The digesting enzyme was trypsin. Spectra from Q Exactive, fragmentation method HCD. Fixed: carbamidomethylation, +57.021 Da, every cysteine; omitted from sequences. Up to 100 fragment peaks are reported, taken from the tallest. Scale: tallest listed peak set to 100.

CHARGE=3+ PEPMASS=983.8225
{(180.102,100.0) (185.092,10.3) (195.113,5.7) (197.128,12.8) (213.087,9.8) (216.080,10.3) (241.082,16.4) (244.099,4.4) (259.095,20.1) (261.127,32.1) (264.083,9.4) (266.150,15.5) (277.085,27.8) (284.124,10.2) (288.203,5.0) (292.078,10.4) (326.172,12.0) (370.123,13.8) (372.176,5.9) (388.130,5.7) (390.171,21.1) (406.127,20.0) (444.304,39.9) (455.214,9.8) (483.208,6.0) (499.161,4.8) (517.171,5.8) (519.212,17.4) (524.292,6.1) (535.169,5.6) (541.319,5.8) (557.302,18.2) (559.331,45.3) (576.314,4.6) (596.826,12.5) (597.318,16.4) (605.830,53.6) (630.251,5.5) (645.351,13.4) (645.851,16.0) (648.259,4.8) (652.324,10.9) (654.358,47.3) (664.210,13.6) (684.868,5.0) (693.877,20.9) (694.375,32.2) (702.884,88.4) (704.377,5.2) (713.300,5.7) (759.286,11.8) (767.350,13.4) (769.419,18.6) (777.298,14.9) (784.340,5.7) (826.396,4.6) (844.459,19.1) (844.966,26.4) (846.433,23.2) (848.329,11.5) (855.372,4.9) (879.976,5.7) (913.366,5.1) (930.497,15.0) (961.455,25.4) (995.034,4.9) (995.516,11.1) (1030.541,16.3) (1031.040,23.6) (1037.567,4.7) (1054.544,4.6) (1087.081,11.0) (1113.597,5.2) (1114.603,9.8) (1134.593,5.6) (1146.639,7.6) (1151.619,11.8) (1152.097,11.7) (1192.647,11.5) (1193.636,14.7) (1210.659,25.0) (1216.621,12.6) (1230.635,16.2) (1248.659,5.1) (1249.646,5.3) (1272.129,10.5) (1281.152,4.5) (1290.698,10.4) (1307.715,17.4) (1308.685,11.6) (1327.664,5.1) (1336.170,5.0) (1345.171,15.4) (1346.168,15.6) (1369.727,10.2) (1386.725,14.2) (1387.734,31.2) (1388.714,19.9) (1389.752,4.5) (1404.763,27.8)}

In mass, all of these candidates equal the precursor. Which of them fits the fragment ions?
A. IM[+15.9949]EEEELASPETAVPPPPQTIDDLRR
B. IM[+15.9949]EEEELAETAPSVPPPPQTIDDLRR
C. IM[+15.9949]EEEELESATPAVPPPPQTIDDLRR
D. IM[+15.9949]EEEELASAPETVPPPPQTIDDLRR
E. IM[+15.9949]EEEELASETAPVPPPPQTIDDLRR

Candidate B. Matches among the b and y ions: 20 for A, 23 for B, 19 for C, 20 for D and 20 for E.

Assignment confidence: 0.99
Peaks accounted for: {"y3": 444.304, "y4": 559.331, "y9": 1113.597, "y9++": 557.302, "y10": 1210.659, "y10++": 605.830, "y11": 1307.715, "y11++": 654.358, "y12": 1404.763, "y12++": 702.884, "y15++": 844.459, "y16++": 879.976, "y17++": 930.497, "y18++": 995.034, "y19++": 1030.541, "y20++": 1087.081, "y21++": 1151.619, "y24++": 1345.171, "b2": 261.127, "b3": 390.171, "b4": 519.212, "b5": 648.259, "b6": 777.298, "y4-H2O": 541.319, "y10-H2O": 1192.647, "y10-NH3": 1193.636, "y10-H2O++": 596.826, "y10-NH3++": 597.318, "y11-NH3": 1290.698, "y11-H2O++": 645.351, "y11-NH3++": 645.851, "y12-NH3": 1387.734, "y12-H2O++": 693.877, "y12-NH3++": 694.375, "y23-NH3++": 1272.129, "y24-H2O++": 1336.170, "b2-CH4SO": 197.128, "b3-CH4SO": 326.172, "b4-CH4SO": 455.214, "b5-H2O": 630.251, "b6-CH4SO": 713.300, "b6-H2O": 759.286, "int. PS": 185.092, "int. PP": 195.113, "int. EE-H2O": 241.082, "int. EE": 259.095, "int. M[+15.9949]E": 277.085, "int. EEL": 372.176, "int. M[+15.9949]EE": 406.127, "int. M[+15.9949]EEE": 535.169, "y15++ iso1": 844.966, "y19++ iso1": 1031.040}